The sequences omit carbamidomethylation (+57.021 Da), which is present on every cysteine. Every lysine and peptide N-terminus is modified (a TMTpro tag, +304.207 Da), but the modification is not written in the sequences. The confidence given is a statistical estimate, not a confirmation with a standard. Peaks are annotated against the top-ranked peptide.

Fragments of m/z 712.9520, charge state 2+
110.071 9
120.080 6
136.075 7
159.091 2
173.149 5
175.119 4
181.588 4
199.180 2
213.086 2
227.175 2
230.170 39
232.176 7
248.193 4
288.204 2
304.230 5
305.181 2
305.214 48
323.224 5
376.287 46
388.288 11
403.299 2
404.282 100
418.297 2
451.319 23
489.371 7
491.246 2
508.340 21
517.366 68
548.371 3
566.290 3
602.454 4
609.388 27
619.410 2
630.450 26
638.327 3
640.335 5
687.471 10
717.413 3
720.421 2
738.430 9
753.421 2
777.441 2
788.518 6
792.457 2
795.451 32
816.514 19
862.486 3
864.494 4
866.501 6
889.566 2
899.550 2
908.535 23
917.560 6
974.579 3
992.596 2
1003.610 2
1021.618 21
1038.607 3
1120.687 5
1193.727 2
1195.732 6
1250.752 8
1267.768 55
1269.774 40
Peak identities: {"404.282": "b1", "517.366": "b2", "305.214": "tag ion", "376.287": "a1", "795.451": "y5", "609.388": "y3", "630.450": "b3", "451.319": "y1", "908.535": "y6", "1021.618": "y7", "508.340": "y2", "816.514": "b5", "687.471": "b4", "738.430": "y4", "489.371": "a2", "917.560": "b6", "788.518": "a5", "602.454": "a3", "974.579": "b7", "1003.610": "y7-H2O", "199.180": "LL-CO internal", "899.550": "b6-H2O", "720.421": "y4-H2O", "889.566": "a6", "777.441": "y5-H2O", "227.175": "LL internal"}
ID: VLLGETGK
Confidence: 0.99
Could also be: none
Mods: only the fixed ones
Theoretical neutral mass: 1423.8896 Da
Precursor mass error: -0.1 ppm
Explained intensity: 65%
Cleavages seen: 7 of 7
Organism: Mus musculus
Residues whose order the peaks leave open: none

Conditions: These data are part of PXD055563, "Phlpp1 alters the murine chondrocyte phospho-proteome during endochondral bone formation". Sample source (organism): Mus musculus. Recorded for this sample: material: chondrocytes; extract: total protein (unenriched); fraction: 03. The enzyme used for digestion was trypsin. The instrument was Orbitrap Fusion Lumos.